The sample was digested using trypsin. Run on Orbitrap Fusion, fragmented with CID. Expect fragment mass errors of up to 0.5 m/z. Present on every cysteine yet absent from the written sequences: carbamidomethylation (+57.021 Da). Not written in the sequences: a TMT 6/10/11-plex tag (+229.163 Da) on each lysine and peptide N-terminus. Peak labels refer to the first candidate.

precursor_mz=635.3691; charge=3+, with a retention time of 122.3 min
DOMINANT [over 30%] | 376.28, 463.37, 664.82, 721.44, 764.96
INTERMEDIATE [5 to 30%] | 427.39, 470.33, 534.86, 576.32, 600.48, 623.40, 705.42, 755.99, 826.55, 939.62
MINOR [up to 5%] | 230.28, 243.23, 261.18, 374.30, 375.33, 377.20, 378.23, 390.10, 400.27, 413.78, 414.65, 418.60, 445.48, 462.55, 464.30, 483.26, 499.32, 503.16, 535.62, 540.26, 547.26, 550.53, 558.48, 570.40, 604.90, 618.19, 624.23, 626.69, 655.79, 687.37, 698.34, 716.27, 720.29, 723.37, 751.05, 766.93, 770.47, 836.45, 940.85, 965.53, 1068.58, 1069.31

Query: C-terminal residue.
K = lysine.

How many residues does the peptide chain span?
15 amino acid residues.

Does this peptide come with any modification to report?
No.

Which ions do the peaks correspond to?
[(376.28, "y1 +K"), (463.37, "y2 +S"), (576.32, "y3 +L"), (705.42, "y4 +E"), (836.45, "y5 +M"), (499.32, "b3 +AVV"), (698.34, "b6 +AGA"), (826.55, "b8 +GA"), (413.78, "b8++"), (939.62, "b9 +I"), (470.33, "b9++"), (1068.58, "b10 +E"), (534.86, "b10++"), (600.48, "b11++ +M"), (664.82, "b12++ +E"), (721.44, "b13++ +L"), (764.96, "b14++ +S"), (687.37, "y4-H2O"), (755.99, "b14-H2O++"), (377.20, "y1 M+1"), (464.30, "y2 M+1")]

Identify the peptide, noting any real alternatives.
AVVAGAGAIEMELSK 0.99

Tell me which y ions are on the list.
y1, y2, y3, y4 and y5.

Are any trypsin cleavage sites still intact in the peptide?
Count: 0.